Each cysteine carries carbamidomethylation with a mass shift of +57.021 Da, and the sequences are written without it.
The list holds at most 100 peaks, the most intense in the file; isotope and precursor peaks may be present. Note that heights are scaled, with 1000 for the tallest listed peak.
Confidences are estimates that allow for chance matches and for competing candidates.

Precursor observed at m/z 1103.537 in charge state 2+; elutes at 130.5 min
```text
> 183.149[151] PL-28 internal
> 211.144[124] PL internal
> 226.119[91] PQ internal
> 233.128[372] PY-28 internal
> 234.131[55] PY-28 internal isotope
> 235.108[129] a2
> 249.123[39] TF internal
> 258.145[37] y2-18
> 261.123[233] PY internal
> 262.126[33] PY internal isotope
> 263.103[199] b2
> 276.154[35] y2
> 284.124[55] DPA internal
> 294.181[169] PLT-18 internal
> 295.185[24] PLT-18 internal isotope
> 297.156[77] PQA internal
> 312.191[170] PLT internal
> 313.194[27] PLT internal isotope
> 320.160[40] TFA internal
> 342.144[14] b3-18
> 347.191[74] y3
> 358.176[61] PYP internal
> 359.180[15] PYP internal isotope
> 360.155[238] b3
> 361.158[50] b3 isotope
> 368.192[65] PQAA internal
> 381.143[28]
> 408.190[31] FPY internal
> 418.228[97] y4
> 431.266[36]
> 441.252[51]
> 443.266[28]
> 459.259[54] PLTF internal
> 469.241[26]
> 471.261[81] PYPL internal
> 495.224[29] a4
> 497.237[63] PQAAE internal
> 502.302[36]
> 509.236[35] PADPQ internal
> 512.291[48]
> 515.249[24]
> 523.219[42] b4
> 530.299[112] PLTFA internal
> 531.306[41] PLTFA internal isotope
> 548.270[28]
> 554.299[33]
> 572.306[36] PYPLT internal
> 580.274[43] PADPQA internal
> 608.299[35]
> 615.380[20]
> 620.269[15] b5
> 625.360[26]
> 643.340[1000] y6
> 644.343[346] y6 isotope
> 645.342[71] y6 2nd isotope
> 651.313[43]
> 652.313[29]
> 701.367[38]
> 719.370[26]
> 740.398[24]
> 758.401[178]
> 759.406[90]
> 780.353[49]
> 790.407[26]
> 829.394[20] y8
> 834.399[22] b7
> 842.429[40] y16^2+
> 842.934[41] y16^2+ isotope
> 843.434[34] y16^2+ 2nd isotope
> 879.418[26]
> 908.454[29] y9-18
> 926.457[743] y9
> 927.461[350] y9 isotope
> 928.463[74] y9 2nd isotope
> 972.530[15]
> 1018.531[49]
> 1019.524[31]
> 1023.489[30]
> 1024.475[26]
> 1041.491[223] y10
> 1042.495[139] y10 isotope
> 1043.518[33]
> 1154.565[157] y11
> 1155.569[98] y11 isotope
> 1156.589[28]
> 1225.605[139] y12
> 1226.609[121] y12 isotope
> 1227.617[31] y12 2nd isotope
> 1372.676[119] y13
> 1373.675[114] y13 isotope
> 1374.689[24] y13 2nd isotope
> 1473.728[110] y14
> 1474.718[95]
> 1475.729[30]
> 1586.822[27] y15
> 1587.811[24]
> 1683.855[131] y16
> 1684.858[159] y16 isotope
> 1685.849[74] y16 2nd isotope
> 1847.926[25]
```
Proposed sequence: DFPYPLTFALDPADPQAAEK
Confidence in the match: secure
Also possible: none close
PTMs: none | Elemental formula: C103H148N22O32 | Theoretical neutral mass: 2205.0630 Da | Cleavages seen: 15 of 19 | Source protein: YibQ protein (SPO2148, Q5LRI0) | Location: 295-314

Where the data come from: Organisms in this study: Alteromonas macleodii and Ruegeria pomeroyi DSS-3. Sample details: strain: DSS-3; material: cells; medium: acetate. For digestion, trypsin was used. What were the spectra measured on? Orbitrap Fusion.